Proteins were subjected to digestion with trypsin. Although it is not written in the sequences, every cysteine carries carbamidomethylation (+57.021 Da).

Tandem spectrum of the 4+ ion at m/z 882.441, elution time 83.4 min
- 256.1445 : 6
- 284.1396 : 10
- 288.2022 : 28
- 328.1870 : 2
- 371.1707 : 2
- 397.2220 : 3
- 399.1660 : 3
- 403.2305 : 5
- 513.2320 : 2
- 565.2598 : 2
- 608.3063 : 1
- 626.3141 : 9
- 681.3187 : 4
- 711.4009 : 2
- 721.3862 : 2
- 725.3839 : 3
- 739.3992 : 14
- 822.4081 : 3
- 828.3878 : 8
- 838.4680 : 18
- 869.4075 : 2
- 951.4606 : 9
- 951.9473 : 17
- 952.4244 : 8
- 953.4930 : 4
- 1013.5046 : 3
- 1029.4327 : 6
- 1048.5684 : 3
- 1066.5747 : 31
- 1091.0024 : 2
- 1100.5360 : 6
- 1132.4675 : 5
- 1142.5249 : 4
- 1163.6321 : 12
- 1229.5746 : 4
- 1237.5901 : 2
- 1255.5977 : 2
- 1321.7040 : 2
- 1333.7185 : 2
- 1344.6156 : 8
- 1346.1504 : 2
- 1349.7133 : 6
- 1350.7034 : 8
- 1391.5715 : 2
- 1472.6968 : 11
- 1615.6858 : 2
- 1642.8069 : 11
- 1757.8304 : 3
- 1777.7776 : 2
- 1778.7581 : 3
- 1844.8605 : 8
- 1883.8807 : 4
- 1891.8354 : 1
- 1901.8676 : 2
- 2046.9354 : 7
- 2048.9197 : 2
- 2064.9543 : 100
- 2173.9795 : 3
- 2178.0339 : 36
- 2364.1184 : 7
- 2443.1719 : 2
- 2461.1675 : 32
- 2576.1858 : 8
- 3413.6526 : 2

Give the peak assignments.
288.2022: y2
403.2305: y3
681.3187: y5
828.3878: y6
1013.5046: y8
1100.5360: y9
1229.5746: y10
1344.6156: y11
1472.6968: y12
1642.8069: y14
1757.8304: y15
1844.8605: y16
1901.8676: y17
2064.9543: y18
2178.0339: y19
2364.1184: y20
2461.1675: y21
2576.1858: y22
3413.6526: y30
626.3141: b6
739.3992: b7
838.4680: b8
1066.5747: b10
1163.6321: b11
1349.7133: b12
1883.8807: y17-H2O
2046.9354: y18-H2O
2443.1719: y21-H2O
608.3063: b6-H2O
721.3862: b7-H2O
1048.5684: b10-H2O
711.4009: a7
256.1445: int PW-CO
284.1396: int PW
328.1870: int VID
397.2220: int PWI
399.1660: int DPW
513.2320: int PEGTQ

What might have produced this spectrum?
{"LPEGTQIVIDPWIYGSDGIKDESGKFYDDLR": "99%"}